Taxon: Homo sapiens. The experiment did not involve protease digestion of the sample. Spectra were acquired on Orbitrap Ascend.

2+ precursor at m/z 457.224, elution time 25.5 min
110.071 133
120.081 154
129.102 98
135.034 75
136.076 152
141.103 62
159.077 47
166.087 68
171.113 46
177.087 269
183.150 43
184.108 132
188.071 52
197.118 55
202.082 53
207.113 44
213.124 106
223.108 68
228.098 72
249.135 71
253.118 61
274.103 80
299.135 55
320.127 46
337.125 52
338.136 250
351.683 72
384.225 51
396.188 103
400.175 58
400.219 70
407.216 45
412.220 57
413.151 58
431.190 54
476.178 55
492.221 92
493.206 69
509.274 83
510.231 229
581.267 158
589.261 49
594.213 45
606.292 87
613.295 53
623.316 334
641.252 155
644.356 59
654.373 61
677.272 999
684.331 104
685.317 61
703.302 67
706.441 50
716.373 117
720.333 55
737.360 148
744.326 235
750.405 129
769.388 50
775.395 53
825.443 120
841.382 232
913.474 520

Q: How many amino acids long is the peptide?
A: Peptide length = 9 residues.

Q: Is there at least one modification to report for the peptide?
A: Nope.

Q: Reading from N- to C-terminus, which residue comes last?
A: Alanine (A)

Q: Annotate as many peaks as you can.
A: y2 +SA 177.087; b4 396.188; b5 +N 510.231; b6 +I 623.316; b7 +N 737.360; y2-H2O 159.077; y3-NH3 274.103; y7-H2O 684.331; y7-NH3 685.317; b5-H2O 492.221; b5-NH3 493.206; b6-NH3 606.292; b7-NH3 720.333; a2 184.108; internal PSN 299.135; internal PSNI 412.220; internal PPSNI 509.274; internal PSNINS 613.295

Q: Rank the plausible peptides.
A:
1) NPPSNINSA (99%)

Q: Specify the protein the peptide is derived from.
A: SLAIN motif-containing protein 2 (SLAIN2, Q9P270), residues 513 to 521.

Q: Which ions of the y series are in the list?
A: y2.

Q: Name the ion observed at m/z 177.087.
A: The peak at m/z 177.087 comes from y2, that is, the last 2 residues (SA), charge 1+.

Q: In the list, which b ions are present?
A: b4, b5, b6 and b7.